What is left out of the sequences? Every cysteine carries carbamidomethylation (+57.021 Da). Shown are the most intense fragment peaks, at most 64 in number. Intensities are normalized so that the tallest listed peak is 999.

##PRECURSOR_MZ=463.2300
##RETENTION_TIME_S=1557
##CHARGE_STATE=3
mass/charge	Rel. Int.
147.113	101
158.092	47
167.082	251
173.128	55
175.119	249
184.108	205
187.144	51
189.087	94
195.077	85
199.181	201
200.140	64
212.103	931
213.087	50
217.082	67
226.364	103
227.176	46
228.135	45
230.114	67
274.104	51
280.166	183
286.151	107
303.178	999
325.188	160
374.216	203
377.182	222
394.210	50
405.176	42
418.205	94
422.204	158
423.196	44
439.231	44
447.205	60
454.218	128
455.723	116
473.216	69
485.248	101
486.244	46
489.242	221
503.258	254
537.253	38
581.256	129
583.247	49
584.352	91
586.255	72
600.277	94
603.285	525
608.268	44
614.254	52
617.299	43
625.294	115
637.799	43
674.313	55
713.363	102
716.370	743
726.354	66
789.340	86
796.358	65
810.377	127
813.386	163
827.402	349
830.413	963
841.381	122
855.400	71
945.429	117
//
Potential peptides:
#1 ILSEGVDHCMVK - 0.90
Monoisotopic mass: 1386.6636 Da; Precursor mass error: +3.3 ppm; Bonds covered: 7 of 11; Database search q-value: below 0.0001; Protein: E3 ubiquitin-protein ligase MYCBP2 (MYCBP2, O75592); Measured neutral mass: 1386.668 Da; Order not shown by the fragments: S3-E4, G5-V6, C9-V11
Identified fragments:
199.181	a(2)
581.256	y(10)^2
945.429	y(8)
147.113	y(1)
789.340	y(6)
473.216	y(8)^2
674.313	y(5)
227.176	b(2)
637.799	y(11)^2
537.253	y(4)

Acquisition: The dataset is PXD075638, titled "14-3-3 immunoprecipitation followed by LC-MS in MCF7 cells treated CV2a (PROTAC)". Organism: Homo sapiens. Digest: trypsin. Acquisition details: instrument Orbitrap Exploris 480, fragmentation HCD.